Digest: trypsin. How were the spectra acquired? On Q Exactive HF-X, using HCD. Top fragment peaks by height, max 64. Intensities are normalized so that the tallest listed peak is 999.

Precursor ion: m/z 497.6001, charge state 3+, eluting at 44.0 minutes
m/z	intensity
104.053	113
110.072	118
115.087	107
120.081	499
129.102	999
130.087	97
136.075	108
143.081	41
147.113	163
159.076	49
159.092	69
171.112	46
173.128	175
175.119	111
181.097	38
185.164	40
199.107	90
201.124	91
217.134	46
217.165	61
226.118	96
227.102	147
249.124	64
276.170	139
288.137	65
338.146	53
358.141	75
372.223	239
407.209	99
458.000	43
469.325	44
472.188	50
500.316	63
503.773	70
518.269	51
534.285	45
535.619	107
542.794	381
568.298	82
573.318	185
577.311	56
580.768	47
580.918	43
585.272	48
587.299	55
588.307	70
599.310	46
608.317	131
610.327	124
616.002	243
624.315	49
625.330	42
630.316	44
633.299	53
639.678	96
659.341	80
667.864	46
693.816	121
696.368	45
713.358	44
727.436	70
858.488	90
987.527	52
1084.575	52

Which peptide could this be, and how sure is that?
FKMPEMNIKPQK [very high]

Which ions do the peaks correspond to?
147.11 y1, 372.22 y3, 500.32 y4, 727.44 y6, 858.49 y7, 987.53 y8, 1084.58 y9, 542.79 y9^2+, 608.32 y10^2+, 276.17 b2, 407.21 b3, 633.30 b5, 129.10 y1-H2O, 130.09 y1-NH3, 534.29 y9-NH3^2+, 599.31 y10-H2O^2+, 358.14 internal-MPE, 472.19 internal-PEMN, 585.27 internal-PEMNI, 104.05 imm(M), 120.08 imm(F)